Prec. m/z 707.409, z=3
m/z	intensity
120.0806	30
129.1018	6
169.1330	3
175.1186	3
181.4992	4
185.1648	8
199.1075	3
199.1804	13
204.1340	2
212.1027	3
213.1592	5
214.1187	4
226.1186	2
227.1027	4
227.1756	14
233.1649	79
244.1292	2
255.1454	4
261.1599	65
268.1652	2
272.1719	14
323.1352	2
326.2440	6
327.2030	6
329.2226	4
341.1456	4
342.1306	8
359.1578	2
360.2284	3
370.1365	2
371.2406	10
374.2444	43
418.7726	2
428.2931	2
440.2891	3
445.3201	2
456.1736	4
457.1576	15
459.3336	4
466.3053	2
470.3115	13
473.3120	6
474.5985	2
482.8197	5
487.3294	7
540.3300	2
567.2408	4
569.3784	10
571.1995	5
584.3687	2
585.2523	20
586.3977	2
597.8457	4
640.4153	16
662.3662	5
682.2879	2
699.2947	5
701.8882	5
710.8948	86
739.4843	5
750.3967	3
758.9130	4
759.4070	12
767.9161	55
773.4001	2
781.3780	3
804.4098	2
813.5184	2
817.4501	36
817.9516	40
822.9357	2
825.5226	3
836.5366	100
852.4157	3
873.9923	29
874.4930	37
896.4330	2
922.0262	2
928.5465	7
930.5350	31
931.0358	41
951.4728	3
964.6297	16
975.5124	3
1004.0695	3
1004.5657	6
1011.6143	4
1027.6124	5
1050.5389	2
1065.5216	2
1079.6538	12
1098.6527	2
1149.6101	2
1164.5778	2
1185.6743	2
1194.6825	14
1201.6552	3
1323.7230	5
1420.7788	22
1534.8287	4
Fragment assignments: y1 at 175.1186, y2 at 272.1719, y3 at 371.2406, y4 at 470.3115, y5 at 569.3784, y6 at 640.4153, y7 at 739.4843, y8 at 836.5366, y8++ at 418.7726, y9 at 964.6297, y9++ at 482.8197, y10 at 1079.6538, y10++ at 540.3300, y11 at 1194.6825, y11++ at 597.8457, y12 at 1323.7230, y12++ at 662.3662, y13 at 1420.7788, y13++ at 710.8948, y14 at 1534.8287, y14++ at 767.9161, y15++ at 817.4501, y16++ at 873.9923, y17++ at 930.5350, y18++ at 1004.0695, b2 at 261.1599, b3 at 374.2444, b4 at 487.3294, b5 at 586.3977, y2-NH3 at 255.1454, y13-H2O++ at 701.8882, y14-H2O++ at 758.9130, y14-NH3++ at 759.4070, y17-NH3++ at 922.0262, a2 at 233.1649, a4 at 459.3336, internal-LV-CO at 185.1648, internal-PE-CO at 199.1075, internal-LL-CO at 199.1804, internal-NP at 212.1027, internal-LV at 213.1592, internal-VN at 214.1187, internal-PE at 227.1027, internal-LL at 227.1756, internal-DK at 244.1292, internal-PVA at 268.1652, internal-NPE-H2O at 323.1352, internal-LLV at 326.2440, internal-LVN at 327.2030, internal-NPE at 341.1456, internal-PED at 342.1306, internal-DDK at 359.1578, internal-LLVN at 440.2891, internal-NPED at 456.1736, internal-PEDD at 457.1576, internal-PVAVV at 466.3053, internal-FLLV at 473.3120, internal-PEDDK at 585.2523, imm. F at 120.0806, y15++ 13C at 817.9516, y16++ 13C at 874.4930, y17++ 13C at 931.0358, y18++ 13C at 1004.5657
ID: LFLLVNPEDDKPVAVVVPR (high)
Formula: C99H162N24O27
Calculated mass: 2119.2041 Da
Matched intensity: 90%
Neutral mass: 2119.205 Da
Stretches of unproven order: none

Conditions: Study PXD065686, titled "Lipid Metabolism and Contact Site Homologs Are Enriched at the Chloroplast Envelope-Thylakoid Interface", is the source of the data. The sample was obtained from Lathyrus oleraceus. Recorded for this sample: material: chloroplast membrane fraction; extract: sucrose gradient membrane fraction, in-gel tryptic digest. The proteins underwent trypsin digestion. MS/MS acquired on Orbitrap Eclipse.